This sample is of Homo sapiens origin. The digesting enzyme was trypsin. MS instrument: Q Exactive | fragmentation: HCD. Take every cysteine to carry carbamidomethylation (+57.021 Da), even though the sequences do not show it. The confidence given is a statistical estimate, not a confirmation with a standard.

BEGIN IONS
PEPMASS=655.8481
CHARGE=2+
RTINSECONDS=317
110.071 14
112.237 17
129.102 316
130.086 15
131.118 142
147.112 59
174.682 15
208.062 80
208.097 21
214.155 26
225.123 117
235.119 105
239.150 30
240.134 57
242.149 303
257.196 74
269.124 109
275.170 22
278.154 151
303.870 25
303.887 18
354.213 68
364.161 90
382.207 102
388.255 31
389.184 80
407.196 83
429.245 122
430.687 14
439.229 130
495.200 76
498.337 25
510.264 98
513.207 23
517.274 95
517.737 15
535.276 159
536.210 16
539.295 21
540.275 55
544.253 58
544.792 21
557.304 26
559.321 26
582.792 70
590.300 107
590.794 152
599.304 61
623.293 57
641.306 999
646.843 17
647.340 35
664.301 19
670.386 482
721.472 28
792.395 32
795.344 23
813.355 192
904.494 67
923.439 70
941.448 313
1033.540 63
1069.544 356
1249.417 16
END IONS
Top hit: IQKKGDPHEMK
Chance of being right: 0.99
Modified residues: none; Explained intensity: 79%; Bonds covered: 9 of 10; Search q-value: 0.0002; Source protein: NADH dehydrogenase [ubiquinone] 1 alpha subcomplex subunit 10, mitochondrial (NDUFA10, O95299); Residues: 218-228; Organism: Homo sapiens; Measured neutral mass: 1309.682 Da; Stretches of unproven order: G5-D6
Peak assignments:
y1: 147.112
y2: 278.154
y3: 407.196
y4: 544.253
y5: 641.306
y7: 813.355
y8: 941.448
y9: 1069.544
y9²⁺: 535.276
y10²⁺: 599.304
b2: 242.149
b4: 498.337
b6: 670.386
b8: 904.494
b9: 1033.540
b9²⁺: 517.274
b10²⁺: 582.792
y1-H2O: 129.102
y1-NH3: 130.086
y3-H2O: 389.184
y5-H2O: 623.293
y7-H2O: 795.344
y8-H2O: 923.439
y10-H2O²⁺: 590.300
y10-NH3²⁺: 590.794
b2-NH3: 225.123
a2: 214.155
precursor-H2O²⁺: 646.843
int PH: 235.119
int KK: 257.196
int PHE: 364.161
int KKGD: 429.245
int PHEM: 495.200
H immonium: 110.071